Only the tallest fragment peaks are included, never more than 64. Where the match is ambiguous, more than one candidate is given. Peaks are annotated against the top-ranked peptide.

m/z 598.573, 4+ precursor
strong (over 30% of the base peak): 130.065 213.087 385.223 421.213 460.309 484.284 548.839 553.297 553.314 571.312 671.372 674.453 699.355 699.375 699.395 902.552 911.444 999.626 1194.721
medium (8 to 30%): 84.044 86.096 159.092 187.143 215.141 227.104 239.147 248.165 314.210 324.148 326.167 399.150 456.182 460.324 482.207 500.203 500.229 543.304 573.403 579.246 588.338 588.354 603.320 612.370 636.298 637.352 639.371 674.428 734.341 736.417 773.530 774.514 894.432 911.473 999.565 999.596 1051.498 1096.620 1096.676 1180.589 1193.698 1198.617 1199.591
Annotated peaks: 248.165 = y2; 460.309 = y4; 573.403 = y5; 674.453 = y6; 902.552 = y8; 999.596 = y9; 1096.676 = y10; 548.839 = y10 2+; 1193.698 = y11; 385.223 = b3; 484.284 = b4; 571.312 = b5; 699.375 = b6; 911.444 = b8; 588.354 = y11-H2O 2+; 639.371 = y12-NH3 2+; 239.147 = b2-NH3; 553.314 = b5-H2O; 894.432 = b8-NH3; 1180.589 = b10-H2O; 213.087 = internal PD; 326.167 = internal PEV; 637.352 = internal PPEVTL; 84.044 = E-H2O immonium; 86.096 = L/I immonium; 159.092 = W immonium
Interpretation: VREVSQPDWTPPPEVTLVLTK
Match probability: 99%
Mods: none | Molecular formula: C109H175N27O33 | Calculated monoisotopic mass: 2390.2846 Da | Stretches of unproven order: V1-E3, P7-D8, W9-T10, E14-V15, V18-L19, T20-K21

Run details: Organism: Homo sapiens. Digestion of the proteins employed trypsin. What were the spectra measured on? TripleTOF 5600.